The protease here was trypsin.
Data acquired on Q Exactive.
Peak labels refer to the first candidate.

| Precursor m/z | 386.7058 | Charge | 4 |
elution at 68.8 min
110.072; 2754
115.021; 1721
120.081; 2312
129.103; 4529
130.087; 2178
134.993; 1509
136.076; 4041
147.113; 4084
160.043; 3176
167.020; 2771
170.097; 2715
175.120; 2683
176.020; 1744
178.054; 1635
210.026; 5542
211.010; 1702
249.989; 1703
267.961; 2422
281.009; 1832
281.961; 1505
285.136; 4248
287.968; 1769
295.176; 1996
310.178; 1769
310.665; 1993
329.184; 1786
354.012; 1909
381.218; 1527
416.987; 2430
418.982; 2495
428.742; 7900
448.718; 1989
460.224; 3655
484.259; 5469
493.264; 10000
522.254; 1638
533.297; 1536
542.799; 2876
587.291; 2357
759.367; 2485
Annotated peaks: 175.120: y1 +R, 587.291: y6, 428.742: y8 2+ +LR, 493.264: y9 2+ +E, 542.799: y10 2+ +V, 329.184: b3 +KAE, 460.224: b4 +M, 484.259: y9-H2O 2+
Match: KAEMVELRPSGGNR (prob. 0.90)
PTMs: none; Precursor error: +0.3 ppm; Share of listed intensity explained: 32%; Observed mass: 1542.794 Da; Residues whose order the peaks leave open: K1-E3, L7-R8, P9-N13